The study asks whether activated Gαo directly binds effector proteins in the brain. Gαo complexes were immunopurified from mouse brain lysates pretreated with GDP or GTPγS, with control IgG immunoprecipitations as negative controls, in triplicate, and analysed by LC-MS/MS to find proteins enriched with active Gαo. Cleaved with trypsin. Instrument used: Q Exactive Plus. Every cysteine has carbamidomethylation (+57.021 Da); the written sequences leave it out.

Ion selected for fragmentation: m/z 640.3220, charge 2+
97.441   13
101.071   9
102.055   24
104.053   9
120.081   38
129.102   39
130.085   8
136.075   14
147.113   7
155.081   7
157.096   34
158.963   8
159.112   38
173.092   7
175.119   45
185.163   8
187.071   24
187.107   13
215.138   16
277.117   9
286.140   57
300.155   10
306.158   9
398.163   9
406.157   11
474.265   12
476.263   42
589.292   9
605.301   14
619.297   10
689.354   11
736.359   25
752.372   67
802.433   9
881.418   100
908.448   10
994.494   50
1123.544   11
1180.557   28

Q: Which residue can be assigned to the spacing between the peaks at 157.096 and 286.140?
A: Spacing 129.044 -> glutamate (E), residue mass 129.043.

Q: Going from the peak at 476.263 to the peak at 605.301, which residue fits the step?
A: The difference is 129.038, which corresponds to glutamate (E), residue mass 129.043.

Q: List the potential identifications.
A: VGEIEFEGLMR
Assignment confidence: almost certain, 99%

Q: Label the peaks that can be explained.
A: 175.119 is y1, 306.158 is y2, 476.263 is y4, 605.301 is y5, 752.372 is y6, 881.418 is y7, 994.494 is y8, 1123.544 is y9, 1180.557 is y10, 157.096 is b2, 286.140 is b3, 129.102 is a2, 187.071 is internal-GE, 277.117 is internal-EF, 300.155 is internal-GEI, 406.157 is internal-EFE, 102.055 is immonium E, 104.053 is immonium M, 120.081 is immonium F
Looks chimeric with: KDDPLTNLNTAFDVAER [z=3] - 474.265 is y4, 589.292 is y5, 736.359 is y6, 908.448 is y8